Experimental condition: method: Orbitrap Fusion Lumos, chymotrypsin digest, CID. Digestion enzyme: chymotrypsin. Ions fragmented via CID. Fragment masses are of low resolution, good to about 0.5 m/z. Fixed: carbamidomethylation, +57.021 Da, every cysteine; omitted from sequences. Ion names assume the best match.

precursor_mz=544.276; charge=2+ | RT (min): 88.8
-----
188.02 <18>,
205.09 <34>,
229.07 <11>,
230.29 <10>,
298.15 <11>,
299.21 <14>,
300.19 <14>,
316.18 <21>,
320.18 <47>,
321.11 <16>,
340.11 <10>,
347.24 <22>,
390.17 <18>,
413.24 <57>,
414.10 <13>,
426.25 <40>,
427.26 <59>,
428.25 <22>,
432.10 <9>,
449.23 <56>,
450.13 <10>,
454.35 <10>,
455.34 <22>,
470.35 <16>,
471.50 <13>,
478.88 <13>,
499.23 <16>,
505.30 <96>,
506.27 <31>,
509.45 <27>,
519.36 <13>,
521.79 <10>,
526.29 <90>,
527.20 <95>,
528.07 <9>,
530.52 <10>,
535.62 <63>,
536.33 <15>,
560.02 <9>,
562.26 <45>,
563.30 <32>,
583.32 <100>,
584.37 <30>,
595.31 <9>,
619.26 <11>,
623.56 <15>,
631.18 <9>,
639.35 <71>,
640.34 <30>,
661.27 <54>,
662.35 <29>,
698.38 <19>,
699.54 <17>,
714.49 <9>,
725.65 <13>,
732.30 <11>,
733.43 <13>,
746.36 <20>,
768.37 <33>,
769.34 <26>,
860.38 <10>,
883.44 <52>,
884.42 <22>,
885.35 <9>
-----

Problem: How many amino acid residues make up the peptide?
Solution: 10 residues.

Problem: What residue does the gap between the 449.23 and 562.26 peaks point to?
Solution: The difference is 113.03, which corresponds to leucine or isoleucine (L/I), residue mass 113.08.

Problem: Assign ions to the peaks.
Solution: 205.09 is y1+ +W, 320.18 is y2+ +D, 449.23 is y3+ +E, 562.26 is y4+ +I, 661.27 is y5+ +V, 427.26 is b5+, 526.29 is b6+ +V, 639.35 is b7+ +I, 768.37 is b8+ +E, 883.44 is b9+ +D, 535.62 is p-H2O++, 428.25 is b5+ isotope, 450.13 is y3+ isotope, 640.34 is b7+ isotope, 662.35 is y5+ isotope, 884.42 is b9+ isotope

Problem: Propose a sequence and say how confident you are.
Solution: QAAGVVIEDW
How sure: confident
Competing matches: none

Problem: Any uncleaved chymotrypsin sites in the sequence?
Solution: Count: 0.